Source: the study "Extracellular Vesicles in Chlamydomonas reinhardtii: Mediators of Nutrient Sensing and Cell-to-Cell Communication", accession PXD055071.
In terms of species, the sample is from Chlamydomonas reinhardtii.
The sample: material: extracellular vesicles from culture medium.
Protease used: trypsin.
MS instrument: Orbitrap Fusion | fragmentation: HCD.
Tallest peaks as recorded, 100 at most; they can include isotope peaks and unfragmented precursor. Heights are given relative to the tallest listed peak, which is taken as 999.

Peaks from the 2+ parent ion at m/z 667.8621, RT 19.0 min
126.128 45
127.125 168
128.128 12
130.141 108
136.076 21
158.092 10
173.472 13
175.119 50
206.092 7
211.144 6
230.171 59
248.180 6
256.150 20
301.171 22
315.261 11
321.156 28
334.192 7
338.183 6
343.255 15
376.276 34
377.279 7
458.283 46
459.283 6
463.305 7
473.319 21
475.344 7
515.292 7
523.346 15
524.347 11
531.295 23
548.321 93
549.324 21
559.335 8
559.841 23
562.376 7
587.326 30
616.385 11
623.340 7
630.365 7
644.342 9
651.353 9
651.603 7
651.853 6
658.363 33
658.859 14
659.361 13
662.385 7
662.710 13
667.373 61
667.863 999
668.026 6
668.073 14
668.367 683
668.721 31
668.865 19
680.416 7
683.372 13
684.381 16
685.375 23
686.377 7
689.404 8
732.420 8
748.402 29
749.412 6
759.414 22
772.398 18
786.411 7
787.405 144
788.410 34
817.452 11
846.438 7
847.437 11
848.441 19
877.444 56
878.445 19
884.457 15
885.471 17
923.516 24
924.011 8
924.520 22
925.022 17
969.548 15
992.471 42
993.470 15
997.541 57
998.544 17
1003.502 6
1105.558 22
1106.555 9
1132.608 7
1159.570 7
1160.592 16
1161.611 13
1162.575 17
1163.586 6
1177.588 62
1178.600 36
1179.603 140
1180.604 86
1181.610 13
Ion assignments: y1 (175.119), y2 (338.183), y4 (548.321), y6 (748.402), y7 (877.444), y8 (992.471), b1 (343.255), b2 (458.283), b3 (587.326), b4 (658.363), b5 (787.405), b6 (884.457), b7 (997.541), y1-17 (158.092), y2-17 (321.156), y4-17 (531.295), a1 (315.261), a3 (559.335), a4 (630.365), a5 (759.414), a7 (969.548), precursor^2 (667.863), internal PL (211.144), Y immonium (136.076), tag ion (230.171), reporter ion (126.128), reporter ion (127.125), reporter ion (128.128), reporter ion (130.141), b2 M+1 (459.283), y4 M+1 (549.324), b4 M+1 (659.361), precursor^2 M+1 (668.367), precursor^2 M+2 (668.865), b5 M+1 (788.410), y7 M+1 (878.445), y8 M+1 (993.470), b7 M+1 (998.544)
Shortlist:
  (tmt)-LDEAEPLYR, probability 99%
Precursor error: +1.2 ppm
Bonds covered: 8 of 8
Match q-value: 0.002
Protein: Uncharacterized protein (CHLRE_12g495250v5, A0A2K3D212)
Taxon: Chlamydomonas reinhardtii
Neutral mass: 1333.710 Da
Order not fixed by the main ion series: none